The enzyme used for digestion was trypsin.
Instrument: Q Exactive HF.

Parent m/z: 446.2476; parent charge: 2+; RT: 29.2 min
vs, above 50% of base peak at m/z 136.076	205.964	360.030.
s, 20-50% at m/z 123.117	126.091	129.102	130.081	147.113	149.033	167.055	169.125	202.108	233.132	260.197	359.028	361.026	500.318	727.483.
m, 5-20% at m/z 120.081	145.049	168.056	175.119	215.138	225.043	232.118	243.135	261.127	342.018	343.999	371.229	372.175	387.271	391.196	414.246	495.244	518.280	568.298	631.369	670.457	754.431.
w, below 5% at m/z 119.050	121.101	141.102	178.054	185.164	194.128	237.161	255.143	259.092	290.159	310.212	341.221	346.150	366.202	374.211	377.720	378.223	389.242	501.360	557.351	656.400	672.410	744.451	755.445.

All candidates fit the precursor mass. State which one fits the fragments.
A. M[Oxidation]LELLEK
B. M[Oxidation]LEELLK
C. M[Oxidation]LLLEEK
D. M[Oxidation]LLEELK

Answer: D (M[Oxidation]LLEELK).

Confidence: confident, 99%
Peak annotations: 147.113: y1 +K, 260.197: y2 +L, 389.242: y3 +E, 518.280: y4 +E, 631.369: y5 +L, 744.451: y6 +L, 261.127: b2 +M[Oxidation]L, 374.211: b3 +L, 129.102: y1-H2O, 371.229: y3-H2O, 310.212: b3-CH4SO, 568.298: b5-CH4SO, 233.132: a2, 414.246: prec-CH4SO++